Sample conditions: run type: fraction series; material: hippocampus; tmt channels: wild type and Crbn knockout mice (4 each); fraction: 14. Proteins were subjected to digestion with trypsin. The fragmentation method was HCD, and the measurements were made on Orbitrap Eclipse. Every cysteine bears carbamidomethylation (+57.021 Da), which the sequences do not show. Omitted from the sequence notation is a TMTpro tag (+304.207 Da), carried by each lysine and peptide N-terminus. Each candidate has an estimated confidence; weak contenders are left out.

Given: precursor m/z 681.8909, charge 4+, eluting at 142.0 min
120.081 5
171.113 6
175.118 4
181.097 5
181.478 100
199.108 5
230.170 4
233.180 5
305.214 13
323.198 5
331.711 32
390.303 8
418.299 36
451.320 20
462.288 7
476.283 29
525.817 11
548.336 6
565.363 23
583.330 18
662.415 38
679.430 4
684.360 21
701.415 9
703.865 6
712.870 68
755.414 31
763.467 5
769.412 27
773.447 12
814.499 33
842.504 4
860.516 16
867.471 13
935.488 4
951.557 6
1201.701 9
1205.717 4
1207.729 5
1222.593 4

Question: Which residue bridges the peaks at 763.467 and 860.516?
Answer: A gap of 97.049 fits proline (P), residue mass 97.053.

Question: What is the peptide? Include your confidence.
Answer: IPEGIHVDSDGLITIPTPNK
Posterior probability: 99%

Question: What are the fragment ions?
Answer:
* 451.320 = y1
* 565.363 = y2
* 662.415 = y3
* 331.711 = y3^2+
* 763.467 = y4
* 860.516 = y5
* 418.299 = b1
* 701.415 = b4
* 814.499 = b5
* 951.557 = b6
* 476.283 = b6^2+
* 525.817 = b7^2+
* 583.330 = b8^2+
* 684.360 = b10^2+
* 712.870 = b11^2+
* 769.412 = b12^2+
* 548.336 = y2-NH3
* 323.198 = y3-NH3^2+
* 842.504 = y5-H2O
* 703.865 = b11-H2O^2+
* 867.471 = b14-H2O^2+
* 390.303 = a1
* 171.113 = int(GI)
* 181.097 = int(PT-H2O)
* 199.108 = int(PT)
* 305.214 = intact tag

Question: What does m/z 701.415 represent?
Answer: Assignment for m/z 701.415: b4, i.e. the first 4 residues (IPEG), charge 1+.

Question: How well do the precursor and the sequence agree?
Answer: Calc. m/z 681.8911, error -0.4 ppm.

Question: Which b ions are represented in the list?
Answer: b1, b4, b5, b6, b7, b8, b10, b11 and b12.